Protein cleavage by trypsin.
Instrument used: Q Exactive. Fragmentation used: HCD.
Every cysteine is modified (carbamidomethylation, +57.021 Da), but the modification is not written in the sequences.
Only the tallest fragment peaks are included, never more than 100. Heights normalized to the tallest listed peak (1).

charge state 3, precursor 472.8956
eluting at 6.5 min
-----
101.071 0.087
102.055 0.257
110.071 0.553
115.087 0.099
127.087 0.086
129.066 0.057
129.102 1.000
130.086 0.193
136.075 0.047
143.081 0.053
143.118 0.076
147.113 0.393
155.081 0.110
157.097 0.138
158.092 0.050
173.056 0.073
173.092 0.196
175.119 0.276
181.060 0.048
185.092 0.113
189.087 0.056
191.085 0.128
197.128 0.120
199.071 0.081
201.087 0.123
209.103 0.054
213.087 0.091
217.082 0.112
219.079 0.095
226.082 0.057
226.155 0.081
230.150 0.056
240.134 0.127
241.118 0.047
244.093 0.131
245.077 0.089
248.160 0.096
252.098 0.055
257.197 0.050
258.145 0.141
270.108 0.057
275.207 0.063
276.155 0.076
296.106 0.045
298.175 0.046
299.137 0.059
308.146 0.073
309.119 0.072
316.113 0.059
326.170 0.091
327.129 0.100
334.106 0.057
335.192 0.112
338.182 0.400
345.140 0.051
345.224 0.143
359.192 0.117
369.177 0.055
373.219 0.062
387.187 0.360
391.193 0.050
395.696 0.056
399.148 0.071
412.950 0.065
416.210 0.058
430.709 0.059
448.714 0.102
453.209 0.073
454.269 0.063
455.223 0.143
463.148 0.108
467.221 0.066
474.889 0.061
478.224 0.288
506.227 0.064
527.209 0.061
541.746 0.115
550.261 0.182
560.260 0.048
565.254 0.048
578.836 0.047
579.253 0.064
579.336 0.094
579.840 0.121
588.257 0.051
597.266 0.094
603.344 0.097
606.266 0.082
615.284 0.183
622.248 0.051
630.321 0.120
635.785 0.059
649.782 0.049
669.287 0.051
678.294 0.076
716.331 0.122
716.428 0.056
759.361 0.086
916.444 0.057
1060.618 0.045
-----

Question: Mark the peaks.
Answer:
ion	m/z
y1 +R	175.119
y3 +TD	391.193
y4 +S	478.224
y5 +H	615.284
y5 2+	308.146
y6 +T	716.331
y8 +SL	916.444
b2 +KE	258.145
b5 +NES	588.257
y1-NH3	158.092
y5-H2O	597.266
y5-H2O 2+	299.137
y11-H2O 2+	635.785
b2-H2O	240.134
b2-NH3	241.118
a2	230.150
prec-NH3 3+	467.221
immonium E	102.055
immonium H	110.071

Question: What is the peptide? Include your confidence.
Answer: KENESLTHSTDR - 0.99

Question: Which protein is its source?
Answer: Palladin (PALLD, Q8WX93), residues 1269 to 1280.